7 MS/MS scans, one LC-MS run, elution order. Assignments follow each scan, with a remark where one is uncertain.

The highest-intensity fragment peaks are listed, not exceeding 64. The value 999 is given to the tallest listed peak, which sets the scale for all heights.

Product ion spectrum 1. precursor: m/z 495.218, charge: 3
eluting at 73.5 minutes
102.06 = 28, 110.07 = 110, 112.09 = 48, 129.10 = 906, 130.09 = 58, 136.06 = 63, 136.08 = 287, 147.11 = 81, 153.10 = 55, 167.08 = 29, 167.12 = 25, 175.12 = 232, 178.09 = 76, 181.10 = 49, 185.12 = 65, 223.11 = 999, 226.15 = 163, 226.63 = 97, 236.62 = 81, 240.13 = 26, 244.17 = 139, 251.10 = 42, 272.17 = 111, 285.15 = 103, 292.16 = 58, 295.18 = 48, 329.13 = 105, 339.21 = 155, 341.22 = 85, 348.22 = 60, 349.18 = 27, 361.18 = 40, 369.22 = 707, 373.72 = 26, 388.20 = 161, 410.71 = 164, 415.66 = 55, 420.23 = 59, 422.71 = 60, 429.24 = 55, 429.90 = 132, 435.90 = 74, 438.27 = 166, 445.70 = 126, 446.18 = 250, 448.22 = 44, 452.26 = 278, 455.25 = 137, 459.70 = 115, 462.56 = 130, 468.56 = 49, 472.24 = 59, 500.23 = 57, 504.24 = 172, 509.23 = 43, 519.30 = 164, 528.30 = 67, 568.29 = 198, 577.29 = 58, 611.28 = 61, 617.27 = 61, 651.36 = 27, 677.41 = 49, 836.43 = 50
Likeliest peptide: SYKYS(+79.97)PKT(+79.97)PPR
Probability correct: 0.99
Other candidates: none close
Fragment assignments: R-17 immonium at 112.09, Y immonium at 136.08, y(1) at 175.12, b(3)-18^2 at 181.10, y(3)^2 at 185.12, a(2) at 223.11, internal-PK at 226.15, y(4)-98^2 at 226.63, b(2) at 251.10, y(2) at 272.17, internal-YK at 292.16, y(6)-98^2 at 339.21, b(3)-18 at 361.18, y(3) at 369.22, y(6)^2 at 388.20, y(7)-98^2 at 422.71, y(4)-98 at 452.26, parent-98^3 at 462.56, y(8)-98^2 at 504.24, b(8)-98^2 at 509.23, y(9)-98^2 at 568.29, b(5)-98 at 611.28, y(9)^2 at 617.27, y(6)-98 at 677.41, b(7)-98 at 836.43

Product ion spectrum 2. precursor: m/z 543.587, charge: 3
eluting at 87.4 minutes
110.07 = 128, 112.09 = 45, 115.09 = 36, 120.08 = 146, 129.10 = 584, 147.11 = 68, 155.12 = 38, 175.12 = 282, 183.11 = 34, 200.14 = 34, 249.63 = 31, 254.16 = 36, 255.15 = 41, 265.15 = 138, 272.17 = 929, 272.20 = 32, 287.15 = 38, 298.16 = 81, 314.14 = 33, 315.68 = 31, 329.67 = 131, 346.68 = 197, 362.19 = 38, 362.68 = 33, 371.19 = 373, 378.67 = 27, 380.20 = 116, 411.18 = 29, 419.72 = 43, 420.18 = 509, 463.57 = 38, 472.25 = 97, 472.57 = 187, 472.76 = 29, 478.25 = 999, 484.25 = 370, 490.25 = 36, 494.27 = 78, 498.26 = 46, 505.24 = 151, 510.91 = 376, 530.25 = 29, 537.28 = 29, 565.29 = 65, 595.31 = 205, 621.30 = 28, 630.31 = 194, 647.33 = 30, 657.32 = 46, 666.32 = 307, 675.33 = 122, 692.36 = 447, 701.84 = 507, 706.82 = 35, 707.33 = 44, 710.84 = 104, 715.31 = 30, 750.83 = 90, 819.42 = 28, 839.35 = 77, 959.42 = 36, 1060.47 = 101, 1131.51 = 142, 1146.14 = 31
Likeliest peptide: KATSC(+57.02)FPRPMT(+79.97)PR
Probability correct: 0.45
Other candidates: KAT(+79.97)SC(+57.02)FPRPMTPR (0.30); KATS(+79.97)C(+57.02)FPRPMTPR (0.15)
Protein: Nuclear mitotic apparatus protein 1 (NUMA1, Q14980)
Fragment assignments under the best match: R-17 immonium at 112.09, F immonium at 120.08, y(1) at 175.12, b(2)-17 at 183.11, b(2) at 200.14, y(2)-18 at 254.16, y(2)-17 at 255.15, y(2) at 272.17, b(4)-17 at 371.19, b(11)-98^2 at 630.31, y(11)-98^2 at 666.32, y(12)-98^2 at 701.84, y(11)^2 at 715.31, y(12)^2 at 750.83

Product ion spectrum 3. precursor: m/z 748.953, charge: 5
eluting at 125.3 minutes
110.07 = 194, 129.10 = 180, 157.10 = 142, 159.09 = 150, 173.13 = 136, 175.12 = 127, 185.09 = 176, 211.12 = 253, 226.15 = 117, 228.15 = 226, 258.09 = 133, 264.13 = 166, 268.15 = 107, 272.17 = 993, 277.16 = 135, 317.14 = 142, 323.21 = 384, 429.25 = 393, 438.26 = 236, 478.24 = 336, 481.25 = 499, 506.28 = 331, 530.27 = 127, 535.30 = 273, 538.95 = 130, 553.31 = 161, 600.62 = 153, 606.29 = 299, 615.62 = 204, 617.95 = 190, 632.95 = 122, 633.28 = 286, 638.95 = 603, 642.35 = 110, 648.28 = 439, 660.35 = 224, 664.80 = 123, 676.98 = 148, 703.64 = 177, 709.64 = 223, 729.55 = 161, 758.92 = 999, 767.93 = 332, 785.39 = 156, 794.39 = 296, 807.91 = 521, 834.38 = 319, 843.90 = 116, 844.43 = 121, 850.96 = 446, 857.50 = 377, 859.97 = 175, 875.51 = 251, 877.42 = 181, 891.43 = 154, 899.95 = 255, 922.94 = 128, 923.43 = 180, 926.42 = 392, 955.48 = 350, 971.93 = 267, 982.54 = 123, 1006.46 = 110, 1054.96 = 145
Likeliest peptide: ARPSS(+79.97)PSTSWHRPASPC(+57.02)PSPGPGHTLPPKPPS(+79.97)PR
Probability correct: 0.60
Other candidates: ARPS(+79.97)SPSTSWHRPASPC(+57.02)PSPGPGHTLPPKPPS(+79.97)PR (0.20)
Fragment assignments under the best match: H immonium at 110.07, internal-PS-28 at 157.10, W immonium at 159.09, y(1) at 175.12, internal-PS at 185.09, b(2)-17 at 211.12, internal-PK at 226.15, b(2) at 228.15, internal-PC(+57.02) at 258.09, y(5)-98^2 at 268.15, y(2) at 272.17, y(5)^2 at 317.14, internal-PPK at 323.21, y(8)-98^2 at 429.25, y(8)^2 at 478.24, b(5)-98 at 481.25, y(5)-98 at 535.30, y(15)^3 at 538.95, y(5) at 633.28, b(17)^3 at 648.28, b(19)^3 at 709.64, y(15)-98^2 at 758.92, b(15)-98^2 at 794.39, y(15)^2 at 807.91, b(15)-18^2 at 834.38, y(17)-98^2 at 850.96, y(8)-98 at 857.50, y(17)^2 at 899.95, b(17)-98^2 at 922.94, b(17)-98^2 iso1 at 923.43, y(8) at 955.48, b(17)^2 at 971.93, b(19)-18^2 at 1054.96

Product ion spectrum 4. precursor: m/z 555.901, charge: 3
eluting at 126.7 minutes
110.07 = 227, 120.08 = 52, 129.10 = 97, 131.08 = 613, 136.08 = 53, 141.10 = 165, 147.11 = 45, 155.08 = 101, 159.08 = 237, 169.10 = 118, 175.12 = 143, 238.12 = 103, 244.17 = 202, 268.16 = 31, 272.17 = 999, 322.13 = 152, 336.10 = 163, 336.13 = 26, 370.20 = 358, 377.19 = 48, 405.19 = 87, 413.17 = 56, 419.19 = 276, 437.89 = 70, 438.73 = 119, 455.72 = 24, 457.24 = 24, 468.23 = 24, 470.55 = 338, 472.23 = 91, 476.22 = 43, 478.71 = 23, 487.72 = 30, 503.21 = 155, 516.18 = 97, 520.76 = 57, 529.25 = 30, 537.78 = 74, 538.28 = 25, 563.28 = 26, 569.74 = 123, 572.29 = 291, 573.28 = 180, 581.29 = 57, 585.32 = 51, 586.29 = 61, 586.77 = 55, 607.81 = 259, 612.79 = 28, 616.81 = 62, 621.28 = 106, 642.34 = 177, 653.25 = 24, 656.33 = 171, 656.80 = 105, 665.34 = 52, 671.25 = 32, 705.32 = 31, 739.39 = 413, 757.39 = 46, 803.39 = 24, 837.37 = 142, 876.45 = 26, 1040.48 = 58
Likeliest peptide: SAPAS(+79.97)PTHPGLMS(+79.97)PR
Probability correct: 0.90
Other candidates: S(+79.97)APASPTHPGLMS(+79.97)PR (0.10)
Protein: Forkhead box protein K1 (FOXK1, P85037)
Fragment assignments under the best match: H immonium at 110.07, a(2) at 131.08, internal-AP-28 at 141.10, internal-PG at 155.08, b(2) at 159.08, internal-AP at 169.10, y(1) at 175.12, b(3)-18 at 238.12, internal-PGL at 268.16, y(2) at 272.17, internal-PAS(+79.97) at 336.10, y(7)-98^2 at 370.20, y(7)^2 at 419.19, y(8)-98^2 at 438.73, y(4)-98 at 472.23, y(8)-18^2 at 478.71, y(8)^2 at 487.72, y(13)^3 at 503.21, y(10)-98^2 at 537.78, y(5)-98 at 585.32, y(10)^2 at 586.77, y(11)-98^2 at 621.28, y(6)-98 at 642.34, y(12)-98^2 at 656.80, internal-PAS(+79.97)PTH at 671.25, y(13)-98^2 at 705.32, y(7)-98 at 739.39, y(7) at 837.37, y(8)-98 at 876.45

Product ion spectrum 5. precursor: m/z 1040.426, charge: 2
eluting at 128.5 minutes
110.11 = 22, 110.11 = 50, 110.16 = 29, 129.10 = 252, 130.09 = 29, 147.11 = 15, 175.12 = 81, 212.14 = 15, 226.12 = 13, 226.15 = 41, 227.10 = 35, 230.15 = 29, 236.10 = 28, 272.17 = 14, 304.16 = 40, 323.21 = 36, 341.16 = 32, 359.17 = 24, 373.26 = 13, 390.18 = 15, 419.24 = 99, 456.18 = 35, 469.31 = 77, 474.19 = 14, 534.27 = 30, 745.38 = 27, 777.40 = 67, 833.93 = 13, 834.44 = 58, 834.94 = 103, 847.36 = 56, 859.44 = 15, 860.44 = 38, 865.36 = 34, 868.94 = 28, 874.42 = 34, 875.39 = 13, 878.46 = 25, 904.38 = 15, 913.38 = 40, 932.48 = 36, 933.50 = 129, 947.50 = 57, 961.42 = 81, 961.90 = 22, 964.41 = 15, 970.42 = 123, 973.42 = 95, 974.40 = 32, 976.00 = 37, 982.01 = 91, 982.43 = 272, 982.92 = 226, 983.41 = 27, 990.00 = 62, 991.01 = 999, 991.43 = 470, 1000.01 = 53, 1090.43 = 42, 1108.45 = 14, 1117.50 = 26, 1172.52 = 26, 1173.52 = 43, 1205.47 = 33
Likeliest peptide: SRDDLYDQDDS(+79.97)RDFPR
Probability correct: 0.70
Other candidates: S(+79.97)RDDLYDQDDSRDFPR (0.25)
Protein: Lipolysis-stimulated lipoprotein receptor (LSR, Q86X29)
Fragment assignments under the best match: y(1) at 175.12, y(2) at 272.17, b(3)-18 at 341.16, b(3) at 359.17, y(3) at 419.24, b(4)-18 at 456.18, b(4) at 474.19, y(4) at 534.27, b(7)-18 at 847.36, b(7) at 865.36, y(7)-98 at 874.42, b(15)-98^2 at 904.38, parent-98^2 at 991.43, b(9)-18 at 1090.43, b(9) at 1108.45, y(9)-98 at 1117.50, b(10)-18 at 1205.47

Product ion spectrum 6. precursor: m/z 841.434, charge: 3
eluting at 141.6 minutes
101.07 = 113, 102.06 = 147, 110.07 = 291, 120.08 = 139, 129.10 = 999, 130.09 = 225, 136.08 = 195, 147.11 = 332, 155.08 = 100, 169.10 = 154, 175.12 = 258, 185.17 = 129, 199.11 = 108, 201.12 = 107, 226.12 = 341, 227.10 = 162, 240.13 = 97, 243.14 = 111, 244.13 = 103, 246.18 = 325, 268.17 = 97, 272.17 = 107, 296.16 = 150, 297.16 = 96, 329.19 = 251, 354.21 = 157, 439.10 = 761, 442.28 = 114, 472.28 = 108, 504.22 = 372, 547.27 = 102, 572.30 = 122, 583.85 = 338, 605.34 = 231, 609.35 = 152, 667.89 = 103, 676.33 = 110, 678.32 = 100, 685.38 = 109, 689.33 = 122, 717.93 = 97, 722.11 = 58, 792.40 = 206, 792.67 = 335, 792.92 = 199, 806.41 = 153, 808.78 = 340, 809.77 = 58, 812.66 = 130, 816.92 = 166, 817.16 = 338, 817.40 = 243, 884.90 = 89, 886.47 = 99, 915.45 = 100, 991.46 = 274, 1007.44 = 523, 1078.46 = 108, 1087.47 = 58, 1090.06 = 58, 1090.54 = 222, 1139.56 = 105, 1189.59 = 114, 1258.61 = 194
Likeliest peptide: LSNKELKPQKS(+79.97)VVSDLEADDVK
Probability correct: 0.99
Other candidates: none close
Protein: DNA topoisomerase 2-alpha (TOP2A, P11388)
Fragment assignments: Q immonium at 101.07, E immonium at 102.06, y(1)-18 at 129.10, y(1)-17 at 130.09, y(1) at 147.11, b(2) at 201.12, y(2) at 246.18, b(3)-18 at 297.16, internal-KPQ at 354.21, y(5) at 547.27, b(5) at 572.30, b(10)^2 at 583.85, b(12)-98^2 at 667.89, b(6) at 685.38, y(15)-98^2 at 806.41, parent-98^3 at 808.78, y(9) at 991.46, b(20)-98^2 at 1090.06, y(11) at 1189.59, y(12)-98 at 1258.61

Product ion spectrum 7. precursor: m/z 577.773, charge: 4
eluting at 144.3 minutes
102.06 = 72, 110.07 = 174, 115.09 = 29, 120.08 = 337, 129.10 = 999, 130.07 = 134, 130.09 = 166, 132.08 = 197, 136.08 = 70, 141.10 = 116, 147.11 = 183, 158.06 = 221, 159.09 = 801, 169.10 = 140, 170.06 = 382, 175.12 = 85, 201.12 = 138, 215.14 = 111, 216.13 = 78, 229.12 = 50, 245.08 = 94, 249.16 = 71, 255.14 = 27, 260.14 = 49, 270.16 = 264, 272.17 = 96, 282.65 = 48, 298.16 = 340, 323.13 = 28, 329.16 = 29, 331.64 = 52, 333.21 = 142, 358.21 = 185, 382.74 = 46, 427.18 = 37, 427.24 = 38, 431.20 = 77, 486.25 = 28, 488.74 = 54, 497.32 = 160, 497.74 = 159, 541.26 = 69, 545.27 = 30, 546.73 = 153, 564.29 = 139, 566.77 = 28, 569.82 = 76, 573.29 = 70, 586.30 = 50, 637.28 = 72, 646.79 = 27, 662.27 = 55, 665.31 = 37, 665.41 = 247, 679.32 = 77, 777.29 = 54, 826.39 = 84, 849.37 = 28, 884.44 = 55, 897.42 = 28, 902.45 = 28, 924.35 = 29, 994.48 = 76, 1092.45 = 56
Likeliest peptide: WKELSKEDLSPAFDHS(+79.97)PNK
Probability correct: 0.99
Other candidates: none close
Protein: Tyrosine-protein phosphatase non-receptor type 2 (PTPN2, P17706)
Fragment assignments: E immonium at 102.06, H immonium at 110.07, F immonium at 120.08, y(1)-18 at 129.10, y(1)-17 at 130.09, internal-PA-28 at 141.10, y(1) at 147.11, W immonium at 159.09, internal-PA at 169.10, internal-LS at 201.12, internal-SK at 216.13, internal-DL at 229.12, internal-ED at 245.08, y(5)-98^2 at 282.65, b(2)-17 at 298.16, y(5)-17^2 at 323.13, y(5)^2 at 331.64, y(3) at 358.21, y(4)-98 at 427.24, internal-PAFD at 431.20, y(9)-98^2 at 497.74, y(10)-98^2 at 541.26, y(9)^2 at 546.73, y(5)-98 at 564.29, y(11)^2 at 646.79, y(5) at 662.27, y(17)^3 at 665.31, y(6)-98 at 679.32, y(6) at 777.29, y(7)-98 at 826.39, b(7)-17 at 884.44, y(8)-98 at 897.42, y(7) at 924.35, y(9)-98 at 994.48, y(9) at 1092.45

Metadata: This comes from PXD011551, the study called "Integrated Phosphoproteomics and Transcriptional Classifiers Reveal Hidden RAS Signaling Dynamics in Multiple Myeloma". The sample material stems from Homo sapiens. Experimental condition: health: multiple myeloma; strain: MM.1S; extract: phosphopeptide enrichment (Fe3+-IMAC). The digest was prepared with trypsin. Run on Q Exactive Plus, fragmented with HCD.